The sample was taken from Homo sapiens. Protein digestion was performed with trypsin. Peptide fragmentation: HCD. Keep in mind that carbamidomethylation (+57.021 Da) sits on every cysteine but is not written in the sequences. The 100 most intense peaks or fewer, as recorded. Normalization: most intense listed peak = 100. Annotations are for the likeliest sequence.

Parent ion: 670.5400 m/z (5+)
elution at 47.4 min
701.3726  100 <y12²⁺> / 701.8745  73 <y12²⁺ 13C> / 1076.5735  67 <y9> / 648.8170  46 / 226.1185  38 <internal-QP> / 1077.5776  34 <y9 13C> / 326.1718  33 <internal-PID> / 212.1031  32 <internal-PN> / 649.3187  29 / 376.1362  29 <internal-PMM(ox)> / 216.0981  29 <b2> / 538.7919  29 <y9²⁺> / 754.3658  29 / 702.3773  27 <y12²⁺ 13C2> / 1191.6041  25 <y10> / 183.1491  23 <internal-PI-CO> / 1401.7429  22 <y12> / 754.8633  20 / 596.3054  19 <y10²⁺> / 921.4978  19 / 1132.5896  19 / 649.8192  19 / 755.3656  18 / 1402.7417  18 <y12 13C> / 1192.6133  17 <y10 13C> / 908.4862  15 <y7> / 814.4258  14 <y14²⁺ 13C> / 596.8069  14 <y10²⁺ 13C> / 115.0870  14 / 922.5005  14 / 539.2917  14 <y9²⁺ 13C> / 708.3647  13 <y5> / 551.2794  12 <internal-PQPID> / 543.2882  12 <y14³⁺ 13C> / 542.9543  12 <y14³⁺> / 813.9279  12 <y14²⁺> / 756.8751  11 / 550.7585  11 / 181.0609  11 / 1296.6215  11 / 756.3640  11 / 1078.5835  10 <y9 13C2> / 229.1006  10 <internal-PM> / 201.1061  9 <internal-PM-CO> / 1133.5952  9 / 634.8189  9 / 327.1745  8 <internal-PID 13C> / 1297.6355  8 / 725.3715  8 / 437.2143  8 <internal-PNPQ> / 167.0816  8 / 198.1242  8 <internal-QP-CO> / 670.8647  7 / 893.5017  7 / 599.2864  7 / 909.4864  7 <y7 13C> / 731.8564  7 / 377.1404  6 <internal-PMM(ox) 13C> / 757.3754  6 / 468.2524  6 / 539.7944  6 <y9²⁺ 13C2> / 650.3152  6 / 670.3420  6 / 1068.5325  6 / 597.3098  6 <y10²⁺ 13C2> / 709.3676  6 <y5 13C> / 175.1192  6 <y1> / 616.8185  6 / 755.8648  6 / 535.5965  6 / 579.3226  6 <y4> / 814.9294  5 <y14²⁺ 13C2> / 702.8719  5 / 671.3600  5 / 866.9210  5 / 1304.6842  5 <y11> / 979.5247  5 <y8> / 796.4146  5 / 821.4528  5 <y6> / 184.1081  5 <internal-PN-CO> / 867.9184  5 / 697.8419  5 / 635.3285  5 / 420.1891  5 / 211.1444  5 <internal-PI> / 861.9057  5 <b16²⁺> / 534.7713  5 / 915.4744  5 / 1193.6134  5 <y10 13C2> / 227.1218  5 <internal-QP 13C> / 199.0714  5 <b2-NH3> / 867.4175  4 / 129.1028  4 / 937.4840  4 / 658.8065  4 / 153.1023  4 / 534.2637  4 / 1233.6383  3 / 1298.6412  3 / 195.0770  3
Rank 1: SQPMM(ox)PVSRPMGPVPNPQPIDPASLEEFKR (confidence 0.50) or SQPM(ox)MPVSRPMGPVPNPQPIDPASLEEFKR (confidence 0.40) or SQPMMPVSRPM(ox)GPVPNPQPIDPASLEEFKR (confidence 0.10)
From protein: Plasmalemma vesicle-associated protein (PLVAP, Q9BX97)
Protein positions: 394-423
Protein's organism: Homo sapiens